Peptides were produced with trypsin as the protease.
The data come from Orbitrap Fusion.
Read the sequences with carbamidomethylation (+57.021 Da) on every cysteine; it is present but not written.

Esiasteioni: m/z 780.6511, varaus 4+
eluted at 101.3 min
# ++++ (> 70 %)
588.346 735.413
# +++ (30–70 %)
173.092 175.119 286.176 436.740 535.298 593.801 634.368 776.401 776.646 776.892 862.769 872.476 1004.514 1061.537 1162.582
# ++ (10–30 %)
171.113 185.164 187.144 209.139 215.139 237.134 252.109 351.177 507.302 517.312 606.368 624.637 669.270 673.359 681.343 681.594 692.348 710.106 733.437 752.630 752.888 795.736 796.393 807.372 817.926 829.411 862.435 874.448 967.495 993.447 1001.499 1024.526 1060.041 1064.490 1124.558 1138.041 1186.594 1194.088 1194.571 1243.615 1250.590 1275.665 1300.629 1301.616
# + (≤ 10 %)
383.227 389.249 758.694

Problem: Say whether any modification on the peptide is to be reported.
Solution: No, there is none to report.

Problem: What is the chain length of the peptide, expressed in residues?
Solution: A total of 29 residues.

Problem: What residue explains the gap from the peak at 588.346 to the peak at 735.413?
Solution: Peak-to-peak difference 147.067; matches phenylalanine (F), residue mass 147.068.

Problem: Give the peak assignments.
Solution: 735.413 -> y6; 588.346 -> y5; 436.740 -> y7^2+; 593.801 -> y11^2+; 175.119 -> y1; 776.646 -> precursor-17^4+ isotope; 776.892 -> precursor-17^4+ 2nd isotope; 872.476 -> y7; 776.401 -> precursor-17^4+; 862.769 -> y24^3+ isotope; 634.368 -> b6; 535.298 -> b5; 829.411 -> y23^3+; 1124.558 -> b22^2+; 215.139 -> internal-IT; 507.302 -> a5; 252.109 -> internal-NH; 796.393 -> y22^3+; 517.312 -> y4; 967.495 -> b18^2+; 1301.616 -> y12; 606.368 -> a6; 862.435 -> y24^3+; 1243.615 -> y23^2+; 209.139 -> internal-HV-28; 237.134 -> internal-HV; 187.144 -> internal-IT-28; 733.437 -> b7; 817.926 -> b15^2+; 795.736 -> b23^3+; 171.113 -> b2; 624.637 -> y17^3+; 1024.526 -> b20^2+; 1194.088 -> y22^2+; 1186.594 -> y11; 351.177 -> internal-NHV; 1060.041 -> b21^2+; 758.694 -> y21^3+; 389.249 -> y3

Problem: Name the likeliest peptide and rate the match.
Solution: {"LGLNHVVITSVDRDDLADGGAEHFAQTIR": "confident, 99%"}

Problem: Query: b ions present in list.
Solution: b2, b5, b6, b7, b15, b18, b20, b21, b22 and b23.